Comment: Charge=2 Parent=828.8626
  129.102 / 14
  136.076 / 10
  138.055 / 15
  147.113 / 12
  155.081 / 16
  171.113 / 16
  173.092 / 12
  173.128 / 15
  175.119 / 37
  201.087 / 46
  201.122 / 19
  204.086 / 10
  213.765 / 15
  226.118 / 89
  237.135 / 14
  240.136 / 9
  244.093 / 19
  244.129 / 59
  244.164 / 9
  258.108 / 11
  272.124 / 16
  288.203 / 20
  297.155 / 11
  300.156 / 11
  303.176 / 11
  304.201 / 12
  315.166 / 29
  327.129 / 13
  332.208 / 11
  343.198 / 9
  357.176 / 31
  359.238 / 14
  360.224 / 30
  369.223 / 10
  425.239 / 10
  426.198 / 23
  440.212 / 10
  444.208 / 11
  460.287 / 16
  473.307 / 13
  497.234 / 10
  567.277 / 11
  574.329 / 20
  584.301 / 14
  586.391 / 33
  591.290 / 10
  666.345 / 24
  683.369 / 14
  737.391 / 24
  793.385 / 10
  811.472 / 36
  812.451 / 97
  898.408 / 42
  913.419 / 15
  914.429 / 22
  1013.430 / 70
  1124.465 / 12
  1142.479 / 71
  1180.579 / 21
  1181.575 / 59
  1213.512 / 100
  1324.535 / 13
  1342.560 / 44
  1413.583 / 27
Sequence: GSVAEAEDC[Carboxymethyl]YNTALR - 99%
Elemental formula: C67H105N19O28S
Error: +0.6 ppm
Measured neutral mass: 1655.711 Da
Stretches of unproven order: G1-V3
Ions assigned:
imm(Y) 136.08
int TA-H2O 155.08
int VA 171.11
int TA 173.09
y1+ 175.12
int AE 201.09
b3-H2O+ 226.12
b3+ 244.13
int AEA 272.12
y2+ 288.20
b4-H2O+ 297.16
int VAE 300.16
b4+ 315.17
y3+ 359.24
b5-H2O+ 426.20
b5+ 444.21
y4+ 460.29
b6-H2O+ 497.23
y5+ 574.33
y6+ 737.39
y7+ 898.41
y8+ 1013.43
y9-H2O+ 1124.47
y9+ 1142.48
y10+ 1213.51
y11-H2O+ 1324.54
y11+ 1342.56
y12+ 1413.58

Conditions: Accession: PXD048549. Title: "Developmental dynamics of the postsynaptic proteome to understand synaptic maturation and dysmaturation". The study covers Callithrix jacchus and Mus musculus. Conditions of this sample: health: normal; time: adult; extract: postsynaptic density fraction. Peptides were generated by digestion with trypsin. The measurements used Q Exactive HF-X as the mass spectrometer and HCD for fragmentation.